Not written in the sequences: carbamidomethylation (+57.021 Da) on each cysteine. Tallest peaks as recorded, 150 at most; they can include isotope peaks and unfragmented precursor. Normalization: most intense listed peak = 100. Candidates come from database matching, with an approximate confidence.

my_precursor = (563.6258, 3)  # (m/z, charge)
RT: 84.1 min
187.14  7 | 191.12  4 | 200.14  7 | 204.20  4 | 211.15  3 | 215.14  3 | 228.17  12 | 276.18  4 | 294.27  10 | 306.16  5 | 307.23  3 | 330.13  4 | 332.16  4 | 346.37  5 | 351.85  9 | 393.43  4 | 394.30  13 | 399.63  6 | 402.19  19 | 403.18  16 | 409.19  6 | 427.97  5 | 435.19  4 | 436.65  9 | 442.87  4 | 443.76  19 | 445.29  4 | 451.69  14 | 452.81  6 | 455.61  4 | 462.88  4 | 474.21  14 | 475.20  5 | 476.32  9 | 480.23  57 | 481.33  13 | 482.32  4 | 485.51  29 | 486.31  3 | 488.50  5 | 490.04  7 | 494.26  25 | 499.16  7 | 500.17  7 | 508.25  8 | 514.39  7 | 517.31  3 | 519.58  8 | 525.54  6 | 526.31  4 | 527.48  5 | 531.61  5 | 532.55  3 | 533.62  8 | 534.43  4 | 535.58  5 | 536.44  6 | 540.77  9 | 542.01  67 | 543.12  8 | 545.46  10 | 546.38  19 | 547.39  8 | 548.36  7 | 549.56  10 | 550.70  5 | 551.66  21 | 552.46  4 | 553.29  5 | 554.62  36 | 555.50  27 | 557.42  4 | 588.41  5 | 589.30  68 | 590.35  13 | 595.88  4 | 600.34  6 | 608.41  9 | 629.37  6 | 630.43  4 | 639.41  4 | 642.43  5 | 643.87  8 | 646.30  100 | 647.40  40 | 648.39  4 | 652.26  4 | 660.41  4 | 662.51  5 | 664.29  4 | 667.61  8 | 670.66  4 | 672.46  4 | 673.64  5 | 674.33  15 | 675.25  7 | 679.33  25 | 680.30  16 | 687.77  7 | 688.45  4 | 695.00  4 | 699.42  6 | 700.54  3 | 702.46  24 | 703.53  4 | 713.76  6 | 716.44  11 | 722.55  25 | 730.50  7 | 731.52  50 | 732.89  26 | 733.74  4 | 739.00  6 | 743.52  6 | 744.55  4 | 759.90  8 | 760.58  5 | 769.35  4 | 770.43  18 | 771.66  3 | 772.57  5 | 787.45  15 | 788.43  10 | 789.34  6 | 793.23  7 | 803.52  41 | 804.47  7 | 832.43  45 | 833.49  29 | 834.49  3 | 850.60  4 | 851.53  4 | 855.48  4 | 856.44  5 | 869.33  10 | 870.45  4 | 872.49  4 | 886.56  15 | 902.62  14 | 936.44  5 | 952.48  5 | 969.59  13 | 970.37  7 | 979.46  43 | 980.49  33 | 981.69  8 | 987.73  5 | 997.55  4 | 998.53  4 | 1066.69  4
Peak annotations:
ion	m/z
y2 +GK	204.20
y3 +Q	332.16
y5 +AA	474.21
y6 +D	589.30
y7 +I	702.46
y7²⁺	351.85
y8 +T	803.52
y8²⁺	402.19
y9 +V	902.62
y9²⁺	451.69
y10²⁺ +L	508.25
y14²⁺	731.52
b2 +NI	228.17
b6	674.33
b7 +L	787.45
b8 +V	886.56
b8²⁺	443.76
b9²⁺ +T	494.26
b11²⁺ +ID	608.41
b12²⁺ +A	643.87
b7-NH3	770.43
b9-H2O²⁺	485.51
b10-H2O²⁺	542.01
y5 13C	475.20
y6 13C	590.35
b6 13C	675.25
y7 13C	703.53
b7 13C	788.43
y8 13C	804.47
Sequence: NISNNMLVTIDAAQGK [0.99]
Modifications: none
Elemental formula: C70H121N21O25S
Monoisotopic mass: 1687.8563 Da
Mass error: -0.4 ppm
Intensity explained: 32%
Backbone bonds with an ion: 10 of 15
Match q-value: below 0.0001
Taxon: Staphylococcus aureus
Precursor neutral mass: 1687.856 Da
Residues the ladder does not order: N1-I2, S3-M6, G15-K16

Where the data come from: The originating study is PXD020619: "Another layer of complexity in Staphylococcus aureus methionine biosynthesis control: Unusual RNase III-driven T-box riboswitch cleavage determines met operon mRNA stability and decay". In terms of species, the sample is from Staphylococcus aureus subsp. aureus str. Newman. The sample: strain: Newman; material: cells; medium: chemically defined medium without methionine; treatment: methionine addition after methionine deprivation; dose: 10 mM methionine; time: 240 min after methionine addition; method: Orbitrap Elite, label-free. Digestion enzyme: trypsin. Frag. method: CID. The fragment scans are low resolution (about ±0.5 m/z).